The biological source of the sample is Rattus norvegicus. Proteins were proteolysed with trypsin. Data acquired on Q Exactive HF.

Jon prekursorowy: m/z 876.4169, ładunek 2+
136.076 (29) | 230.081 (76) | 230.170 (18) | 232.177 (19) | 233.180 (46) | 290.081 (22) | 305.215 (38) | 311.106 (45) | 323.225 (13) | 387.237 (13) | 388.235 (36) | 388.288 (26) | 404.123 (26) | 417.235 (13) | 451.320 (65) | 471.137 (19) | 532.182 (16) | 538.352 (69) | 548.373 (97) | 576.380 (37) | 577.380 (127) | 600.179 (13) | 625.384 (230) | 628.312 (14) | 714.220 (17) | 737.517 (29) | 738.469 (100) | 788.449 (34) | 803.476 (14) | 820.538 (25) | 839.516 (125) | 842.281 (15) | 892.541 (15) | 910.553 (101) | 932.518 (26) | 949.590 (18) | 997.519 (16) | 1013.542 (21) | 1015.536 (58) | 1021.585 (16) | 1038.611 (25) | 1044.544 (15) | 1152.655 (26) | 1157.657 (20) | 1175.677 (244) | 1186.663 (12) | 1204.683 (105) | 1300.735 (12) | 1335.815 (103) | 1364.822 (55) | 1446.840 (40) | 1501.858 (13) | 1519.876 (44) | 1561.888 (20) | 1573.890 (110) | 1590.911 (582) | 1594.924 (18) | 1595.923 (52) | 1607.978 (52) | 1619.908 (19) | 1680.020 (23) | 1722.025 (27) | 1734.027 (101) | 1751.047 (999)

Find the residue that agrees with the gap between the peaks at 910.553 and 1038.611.
The spacing of 128.058 matches glutamine (Q), whose residue mass is 128.059.

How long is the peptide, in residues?
12 residues.

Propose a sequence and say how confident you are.
1. YM(ox)C(cam)ENQATISSK(tmtpro), 99%

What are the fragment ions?
mz,ion
451.320,y1
538.352,y2
625.384,y3
738.469,y4
839.516,y5
910.553,y6
1038.611,y7
1152.655,y8
311.106,b2
471.137,b3
600.179,b4
714.220,b5
842.281,b6
892.541,y6-H2O
1021.585,y7-NH3
404.123,internal C(cam)EN
532.182,internal C(cam)ENQ
136.076,imm(Y)
305.215,whole tag